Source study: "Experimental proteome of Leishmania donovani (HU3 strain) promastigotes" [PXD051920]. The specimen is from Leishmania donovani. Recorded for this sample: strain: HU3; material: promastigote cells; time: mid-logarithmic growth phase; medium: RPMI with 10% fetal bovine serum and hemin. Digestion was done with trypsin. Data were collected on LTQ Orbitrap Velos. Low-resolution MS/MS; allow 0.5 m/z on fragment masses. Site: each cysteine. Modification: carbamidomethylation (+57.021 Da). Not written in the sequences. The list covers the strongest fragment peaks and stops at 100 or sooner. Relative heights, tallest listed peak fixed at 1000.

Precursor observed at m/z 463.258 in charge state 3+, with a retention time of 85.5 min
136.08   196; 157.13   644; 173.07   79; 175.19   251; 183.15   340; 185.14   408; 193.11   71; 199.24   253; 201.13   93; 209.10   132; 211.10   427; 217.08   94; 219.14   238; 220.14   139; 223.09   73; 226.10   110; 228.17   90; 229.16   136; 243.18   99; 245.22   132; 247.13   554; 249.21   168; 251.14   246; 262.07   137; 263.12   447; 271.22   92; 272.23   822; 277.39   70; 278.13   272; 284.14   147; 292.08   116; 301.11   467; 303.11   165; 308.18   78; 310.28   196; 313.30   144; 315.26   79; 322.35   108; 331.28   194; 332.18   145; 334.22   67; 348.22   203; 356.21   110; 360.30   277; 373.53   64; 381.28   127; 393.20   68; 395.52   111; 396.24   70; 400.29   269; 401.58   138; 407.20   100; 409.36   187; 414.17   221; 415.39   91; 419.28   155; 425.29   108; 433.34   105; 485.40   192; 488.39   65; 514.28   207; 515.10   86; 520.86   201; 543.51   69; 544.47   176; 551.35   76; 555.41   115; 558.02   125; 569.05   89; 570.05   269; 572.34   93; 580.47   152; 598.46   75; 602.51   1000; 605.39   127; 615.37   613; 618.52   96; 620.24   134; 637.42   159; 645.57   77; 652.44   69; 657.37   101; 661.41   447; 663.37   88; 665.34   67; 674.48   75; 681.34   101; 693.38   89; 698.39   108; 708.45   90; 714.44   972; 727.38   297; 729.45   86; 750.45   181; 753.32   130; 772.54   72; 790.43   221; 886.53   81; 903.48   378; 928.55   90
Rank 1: ALYHLEFNKPR
Confidence: 99%
Lower-ranked matches: none in contention
Elemental formula: C65H98N18O16
Cleavages seen: 9 of 10
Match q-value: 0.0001
Neutral mass: 1386.752 Da
Residues the ladder does not order: A1-L2
Annotation: 602.51 y9++; 272.23 y2; 157.13 a2 or y1-H2O; 661.41 y5; 185.14 b2; 903.48 y7; 727.38 b6; 400.29 y3; 175.19 y1; 790.43 y6; 514.28 y4; 348.22 b3; 520.86 y8++; 136.08 imm(Y); 331.28 y5++; 243.18 b4++; 515.10 y4 isotope